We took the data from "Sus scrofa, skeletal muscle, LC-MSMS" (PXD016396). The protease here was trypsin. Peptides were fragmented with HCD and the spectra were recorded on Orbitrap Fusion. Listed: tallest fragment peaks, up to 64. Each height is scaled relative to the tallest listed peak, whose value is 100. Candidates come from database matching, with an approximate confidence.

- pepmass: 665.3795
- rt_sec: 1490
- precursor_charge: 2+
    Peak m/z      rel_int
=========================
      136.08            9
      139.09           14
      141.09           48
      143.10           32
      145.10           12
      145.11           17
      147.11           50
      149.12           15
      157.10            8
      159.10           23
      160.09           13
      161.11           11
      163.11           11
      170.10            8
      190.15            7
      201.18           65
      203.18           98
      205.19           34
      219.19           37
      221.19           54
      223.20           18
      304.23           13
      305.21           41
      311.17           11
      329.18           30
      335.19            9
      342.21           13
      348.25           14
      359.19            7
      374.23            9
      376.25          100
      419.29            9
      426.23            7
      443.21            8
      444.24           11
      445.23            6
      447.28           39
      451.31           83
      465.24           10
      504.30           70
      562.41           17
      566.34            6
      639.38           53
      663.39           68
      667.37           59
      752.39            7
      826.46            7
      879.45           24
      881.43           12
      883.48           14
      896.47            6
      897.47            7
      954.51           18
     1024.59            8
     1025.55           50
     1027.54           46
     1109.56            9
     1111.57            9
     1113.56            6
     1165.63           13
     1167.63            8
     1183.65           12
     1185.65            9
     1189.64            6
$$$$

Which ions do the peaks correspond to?
y(1) +K[+304.2054] (451.31); y(2) +D (566.34); y(3) +P (663.39); y(4) +Y (826.46); y(5) +G (883.48); y(6) +A (954.51); b(1) +[+304.2054]-A (376.25); b(2) +A (447.28); b(3) +G (504.30); b(4) +Y (667.37); b(6) +PD (879.45); a(1) (348.25); a(2) (419.29); imm Y (136.08)

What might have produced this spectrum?
[+304.2054]-AAGYPDK[+304.2054], 0.99

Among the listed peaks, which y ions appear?
y1, y2, y3, y4, y5 and y6.

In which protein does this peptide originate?
Beta-enolase (ENO3, Q1KYT0), residues 233 to 239 (not unique: other genes encoding it, 5).

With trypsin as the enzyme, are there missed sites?
Zero.